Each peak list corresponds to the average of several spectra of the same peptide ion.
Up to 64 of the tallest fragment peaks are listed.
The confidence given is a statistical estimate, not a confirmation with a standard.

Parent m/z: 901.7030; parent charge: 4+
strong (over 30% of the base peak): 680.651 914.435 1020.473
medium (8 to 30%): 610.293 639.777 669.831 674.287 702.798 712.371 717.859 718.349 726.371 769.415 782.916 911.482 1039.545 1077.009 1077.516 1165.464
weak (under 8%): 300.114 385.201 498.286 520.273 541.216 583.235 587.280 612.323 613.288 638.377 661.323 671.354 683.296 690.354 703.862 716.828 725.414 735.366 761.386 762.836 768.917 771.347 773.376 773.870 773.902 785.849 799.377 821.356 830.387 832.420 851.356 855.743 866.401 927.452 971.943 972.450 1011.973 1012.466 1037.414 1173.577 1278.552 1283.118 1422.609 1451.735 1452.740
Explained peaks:
- 690.354: y5
- 761.386: y6
- 832.420: y7
- 1173.577: y10
- 587.280: y10^2
- 716.828: y13^2
- 773.376: y14^2
- 830.387: y15^2
- 914.435: y17^2
- 971.943: y18^2
- 1020.473: y19^2
- 680.651: y19^3
- 1077.009: y20^2
- 718.349: y20^3
- 1283.118: y24^2
- 855.743: y24^3
- 638.377: b6
- 725.414: b7
- 911.482: b8
- 1039.545: b9
- 520.273: b9^2
- 612.323: b11^2
- 669.831: b12^2
- 1451.735: b13
- 726.371: b13^2
- 782.916: b14^2
- 1011.973: y19-NH3^2
- 661.323: b12-NH3^2
- 717.859: b13-NH3^2
- 773.902: b14-H2O^2
- 300.114: internal PSD
- 972.450: y18^2+i
- 1012.466: y19-NH3^2+i
- 1077.516: y20^2+i
- 1452.740: b13+i
Proposed sequence: LKPVEASWQPSDLLPDPANLGSDGFHAAC[Carbamidomethyl]LELR (near certain)
Modified residues: carbamidomethylation on C29
Formula: C160H247N43O50S
Theoretical neutral mass: 3602.7828 Da
Matched intensity: 70%
Cleavages seen: 17 of 32
Residues the ladder does not order: L1-A6, P10-S11, P17-A18, G21-D23, G24-H26, C29-R33

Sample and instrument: organism=Zea mays. The technique used to fragment the peptides was CID.